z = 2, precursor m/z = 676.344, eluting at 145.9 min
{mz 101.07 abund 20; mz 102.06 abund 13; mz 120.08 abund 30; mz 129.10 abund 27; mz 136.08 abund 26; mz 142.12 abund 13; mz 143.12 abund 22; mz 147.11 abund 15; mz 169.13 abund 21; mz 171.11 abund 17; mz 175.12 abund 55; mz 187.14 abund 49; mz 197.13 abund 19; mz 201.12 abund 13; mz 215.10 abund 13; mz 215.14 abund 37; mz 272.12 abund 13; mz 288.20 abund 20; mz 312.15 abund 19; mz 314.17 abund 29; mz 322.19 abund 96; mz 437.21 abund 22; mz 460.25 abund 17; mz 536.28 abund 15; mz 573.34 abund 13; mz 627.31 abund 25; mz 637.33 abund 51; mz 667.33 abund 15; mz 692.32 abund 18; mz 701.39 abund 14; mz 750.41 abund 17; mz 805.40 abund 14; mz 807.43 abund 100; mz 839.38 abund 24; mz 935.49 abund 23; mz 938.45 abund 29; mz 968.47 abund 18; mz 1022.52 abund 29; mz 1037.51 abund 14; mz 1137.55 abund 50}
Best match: LTDSQGLTVDFR [very high, 99%]
Intensity explained: 65% | Backbone bonds with an ion: 10 of 11 | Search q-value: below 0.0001 | Neutral mass: 1350.673 Da | Residues the ladder does not order: L1-T2
Annotation: 101.07 [imm. Q], 120.08 [imm. F], 143.12 [internal GL-CO], 171.11 [internal GL], 175.12 [y1+], 187.14 [a2+], 197.13 [b2-H2O+], 201.12 [internal TV], 215.10 [internal VD], 215.14 [b2+], 312.15 [b3-H2O+], 322.19 [y2+], 437.21 [y3+], 536.28 [y4+], 637.33 [y5+], 750.41 [y6+], 807.43 [y7+], 935.49 [y8+], 1022.52 [y9+], 1137.55 [y10+]

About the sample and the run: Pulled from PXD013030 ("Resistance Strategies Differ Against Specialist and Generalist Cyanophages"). Sample conditions: organism: Synechococcus; treatment: cyanophage infection. Enzyme used for proteolysis: trypsin. Acquisition: HCD on Q Exactive.